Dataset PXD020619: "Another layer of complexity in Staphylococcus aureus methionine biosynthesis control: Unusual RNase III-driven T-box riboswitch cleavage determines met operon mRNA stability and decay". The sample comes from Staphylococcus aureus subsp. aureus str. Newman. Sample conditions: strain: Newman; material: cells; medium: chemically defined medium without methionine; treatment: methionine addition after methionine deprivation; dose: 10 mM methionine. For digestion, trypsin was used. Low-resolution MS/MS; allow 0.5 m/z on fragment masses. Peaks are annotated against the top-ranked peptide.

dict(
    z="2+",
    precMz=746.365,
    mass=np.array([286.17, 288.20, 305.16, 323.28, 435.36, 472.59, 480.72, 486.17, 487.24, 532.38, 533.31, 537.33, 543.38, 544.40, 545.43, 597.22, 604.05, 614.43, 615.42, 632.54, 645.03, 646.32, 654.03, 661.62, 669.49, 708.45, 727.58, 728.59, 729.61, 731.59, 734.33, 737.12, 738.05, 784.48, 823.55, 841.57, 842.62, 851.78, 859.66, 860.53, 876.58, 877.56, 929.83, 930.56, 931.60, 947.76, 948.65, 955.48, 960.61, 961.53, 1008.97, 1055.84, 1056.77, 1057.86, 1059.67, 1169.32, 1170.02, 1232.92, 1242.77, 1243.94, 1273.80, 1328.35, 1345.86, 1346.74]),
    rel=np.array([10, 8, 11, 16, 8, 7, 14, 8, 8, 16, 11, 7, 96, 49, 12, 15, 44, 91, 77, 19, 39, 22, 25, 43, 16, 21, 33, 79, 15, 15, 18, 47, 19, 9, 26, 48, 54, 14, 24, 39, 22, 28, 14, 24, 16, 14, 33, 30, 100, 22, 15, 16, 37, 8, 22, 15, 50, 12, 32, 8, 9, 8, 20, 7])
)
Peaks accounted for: 960.61 y8; 737.12 p-H2O++; 604.05 y10++; 661.62 y11++; 955.48 b9; 823.55 y7; 961.53 y8 iso1; 1059.67 y9; 708.45 y6; 1345.86 b12; 532.38 b5; 669.49 b6; 286.17 b3; 784.48 b7; 1346.74 b12 iso1; 537.33 y4
Putative peptide: GLDFVHDNGYNLK (0.99)
Calculated monoisotopic mass: 1490.7154 Da; Matched intensity: 26%; Cleavages seen: 8 of 12; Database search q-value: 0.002; Source protein: 5-methyltetrahydropteroyltriglutamate--homocysteine methyltransferase (metE, A6QE38); Neutral mass: 1490.715 Da; Order not shown by the fragments: G1-L2, N8-G9, Y10-L12